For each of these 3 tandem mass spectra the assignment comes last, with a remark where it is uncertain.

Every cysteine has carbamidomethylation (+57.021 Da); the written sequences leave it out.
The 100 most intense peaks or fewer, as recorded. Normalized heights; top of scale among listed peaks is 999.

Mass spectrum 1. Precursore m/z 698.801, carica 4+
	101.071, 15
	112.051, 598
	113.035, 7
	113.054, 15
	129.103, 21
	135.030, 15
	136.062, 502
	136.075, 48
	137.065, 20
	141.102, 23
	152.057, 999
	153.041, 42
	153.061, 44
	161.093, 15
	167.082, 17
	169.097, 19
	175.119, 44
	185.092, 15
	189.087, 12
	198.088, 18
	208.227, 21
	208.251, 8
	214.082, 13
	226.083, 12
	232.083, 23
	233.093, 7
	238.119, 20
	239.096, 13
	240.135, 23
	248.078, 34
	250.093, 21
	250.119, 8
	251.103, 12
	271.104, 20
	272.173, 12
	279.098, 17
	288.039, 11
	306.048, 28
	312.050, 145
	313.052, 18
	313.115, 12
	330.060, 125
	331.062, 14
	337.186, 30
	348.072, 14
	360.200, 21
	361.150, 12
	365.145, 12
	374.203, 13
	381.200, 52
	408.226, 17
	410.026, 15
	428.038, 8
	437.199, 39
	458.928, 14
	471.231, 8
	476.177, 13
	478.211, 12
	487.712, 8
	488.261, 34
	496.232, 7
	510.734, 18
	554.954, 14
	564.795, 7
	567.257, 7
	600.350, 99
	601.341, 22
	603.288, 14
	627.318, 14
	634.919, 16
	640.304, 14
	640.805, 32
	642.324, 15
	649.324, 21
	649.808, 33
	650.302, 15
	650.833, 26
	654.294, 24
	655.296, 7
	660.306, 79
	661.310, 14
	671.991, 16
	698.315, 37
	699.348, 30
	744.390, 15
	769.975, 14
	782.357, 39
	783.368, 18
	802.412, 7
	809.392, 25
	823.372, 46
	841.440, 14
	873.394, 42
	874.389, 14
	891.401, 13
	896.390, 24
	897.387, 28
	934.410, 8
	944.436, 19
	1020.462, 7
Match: unknown

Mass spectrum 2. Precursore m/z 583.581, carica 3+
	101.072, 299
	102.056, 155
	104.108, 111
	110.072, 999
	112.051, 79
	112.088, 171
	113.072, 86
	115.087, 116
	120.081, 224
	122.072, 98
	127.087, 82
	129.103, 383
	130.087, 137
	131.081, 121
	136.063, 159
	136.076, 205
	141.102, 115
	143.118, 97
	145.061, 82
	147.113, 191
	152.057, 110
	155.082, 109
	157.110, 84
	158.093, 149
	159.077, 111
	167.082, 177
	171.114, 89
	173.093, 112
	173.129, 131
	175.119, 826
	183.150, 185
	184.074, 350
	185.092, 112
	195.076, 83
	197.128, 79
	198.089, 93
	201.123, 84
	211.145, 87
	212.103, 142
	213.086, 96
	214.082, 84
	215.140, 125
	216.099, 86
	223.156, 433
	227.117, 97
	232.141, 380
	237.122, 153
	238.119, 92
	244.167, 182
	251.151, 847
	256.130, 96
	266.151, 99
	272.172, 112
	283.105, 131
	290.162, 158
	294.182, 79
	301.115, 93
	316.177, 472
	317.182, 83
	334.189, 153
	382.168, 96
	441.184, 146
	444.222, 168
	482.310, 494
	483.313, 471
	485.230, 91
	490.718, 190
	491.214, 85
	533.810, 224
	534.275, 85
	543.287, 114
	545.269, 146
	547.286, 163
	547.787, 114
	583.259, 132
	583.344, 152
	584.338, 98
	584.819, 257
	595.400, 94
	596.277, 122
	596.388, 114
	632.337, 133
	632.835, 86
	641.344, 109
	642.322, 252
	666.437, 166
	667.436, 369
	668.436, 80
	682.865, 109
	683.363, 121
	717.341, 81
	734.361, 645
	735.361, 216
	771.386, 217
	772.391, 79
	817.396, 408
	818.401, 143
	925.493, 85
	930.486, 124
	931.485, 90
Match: no confident match

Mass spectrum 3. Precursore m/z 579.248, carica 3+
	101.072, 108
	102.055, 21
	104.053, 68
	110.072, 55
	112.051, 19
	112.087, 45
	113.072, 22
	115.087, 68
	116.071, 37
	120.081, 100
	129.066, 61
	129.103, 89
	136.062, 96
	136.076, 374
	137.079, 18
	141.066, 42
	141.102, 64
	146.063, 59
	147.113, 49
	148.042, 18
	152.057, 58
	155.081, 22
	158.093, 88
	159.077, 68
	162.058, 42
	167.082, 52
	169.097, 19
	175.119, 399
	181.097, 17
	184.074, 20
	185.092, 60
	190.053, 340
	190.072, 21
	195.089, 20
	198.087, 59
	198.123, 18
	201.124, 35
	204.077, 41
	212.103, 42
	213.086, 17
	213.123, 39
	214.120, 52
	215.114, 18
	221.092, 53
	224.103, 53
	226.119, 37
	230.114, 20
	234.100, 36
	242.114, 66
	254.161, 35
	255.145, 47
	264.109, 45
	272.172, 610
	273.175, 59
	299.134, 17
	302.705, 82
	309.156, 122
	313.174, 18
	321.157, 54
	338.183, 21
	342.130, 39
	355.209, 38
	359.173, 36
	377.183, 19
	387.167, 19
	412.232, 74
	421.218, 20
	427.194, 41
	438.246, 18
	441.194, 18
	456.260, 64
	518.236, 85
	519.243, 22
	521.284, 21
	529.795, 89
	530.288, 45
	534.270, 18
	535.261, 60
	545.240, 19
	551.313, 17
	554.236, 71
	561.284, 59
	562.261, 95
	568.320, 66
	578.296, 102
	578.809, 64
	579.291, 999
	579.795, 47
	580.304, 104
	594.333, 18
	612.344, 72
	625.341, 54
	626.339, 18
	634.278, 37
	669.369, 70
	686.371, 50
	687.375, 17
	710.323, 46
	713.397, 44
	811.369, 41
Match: (ac)-M(ox)YGTGTGAQTGVTT(ph)PR
Posterior probability: 95%
Other possibilities: none
PTMs: acetylation on the N-terminus, oxidation on M1 and phosphorylation on T14; Elemental formula: C68H111N20O29PS; From protein: Fatty acid synthase subunit beta (cel-2, V5IMJ4); Position in protein: 1-16
Peaks accounted for: 175.12 -> y1, 272.17 -> y2, 554.24 -> y4, 710.32 -> y6, 811.37 -> y7, 190.05 -> b1, 158.09 -> y1-NH3, 254.16 -> y2-H2O, 255.15 -> y2-NH3, 355.21 -> y3-H3PO4, 456.26 -> y4-H3PO4, 612.34 -> y6-H3PO4, 713.40 -> y7-H3PO4, 162.06 -> a1, 129.07 -> GA internal, 141.07 -> GT-H2O internal, 159.08 -> GT internal, 201.12 -> VT internal, 212.10 -> QT-H2O internal, 221.09 -> YG internal, 230.11 -> QT internal, 101.07 -> immonium Q, 104.05 -> immonium M, 112.09 -> immonium R-NH3, 136.08 -> immonium Y, 137.08 -> immonium Y isotope, 273.18 -> y2 isotope

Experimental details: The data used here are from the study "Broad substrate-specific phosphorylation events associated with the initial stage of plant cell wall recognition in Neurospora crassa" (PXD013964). Sample species: Neurospora crassa. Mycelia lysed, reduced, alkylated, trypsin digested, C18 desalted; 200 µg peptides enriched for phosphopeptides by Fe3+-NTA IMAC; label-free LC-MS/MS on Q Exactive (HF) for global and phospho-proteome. The sample was digested using trypsin.